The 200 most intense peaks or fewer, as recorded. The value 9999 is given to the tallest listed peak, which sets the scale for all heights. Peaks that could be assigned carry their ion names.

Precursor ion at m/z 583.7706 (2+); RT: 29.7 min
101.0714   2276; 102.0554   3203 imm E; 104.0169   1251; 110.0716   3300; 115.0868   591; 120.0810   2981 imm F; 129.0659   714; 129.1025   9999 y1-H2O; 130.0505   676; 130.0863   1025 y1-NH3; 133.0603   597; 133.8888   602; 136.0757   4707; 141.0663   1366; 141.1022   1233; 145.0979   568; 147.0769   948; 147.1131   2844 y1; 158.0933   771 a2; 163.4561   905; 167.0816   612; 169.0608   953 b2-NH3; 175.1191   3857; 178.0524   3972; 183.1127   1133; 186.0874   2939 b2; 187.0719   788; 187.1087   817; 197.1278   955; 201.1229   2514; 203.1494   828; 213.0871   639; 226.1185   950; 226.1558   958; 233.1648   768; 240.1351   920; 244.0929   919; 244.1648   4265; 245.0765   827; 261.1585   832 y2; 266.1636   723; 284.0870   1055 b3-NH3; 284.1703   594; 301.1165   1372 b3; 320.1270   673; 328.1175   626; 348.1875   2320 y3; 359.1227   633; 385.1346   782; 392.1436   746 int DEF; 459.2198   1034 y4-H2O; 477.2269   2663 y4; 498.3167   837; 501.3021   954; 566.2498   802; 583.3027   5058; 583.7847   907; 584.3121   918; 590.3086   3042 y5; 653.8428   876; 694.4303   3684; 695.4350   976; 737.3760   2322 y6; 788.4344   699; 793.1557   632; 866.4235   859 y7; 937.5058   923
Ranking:
- ANDEFIESNK | 0.99
PTMs: none | Formula: C49H75N13O20 | Theoretical neutral mass: 1165.5251 Da | Precursor mass error: +1.3 ppm | Share of listed intensity explained: 38% | Cleavages seen: 8 of 9 | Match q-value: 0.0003

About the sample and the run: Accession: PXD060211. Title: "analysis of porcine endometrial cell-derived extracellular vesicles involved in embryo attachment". The sample was taken from Sus scrofa domesticus. Sample details: strain: primary endometrial cells; material: extracellular vesicles from cell culture medium; medium: DMEM without fetal bovine serum. Peptides were produced with trypsin as the protease. Acquisition was done on Q Exactive.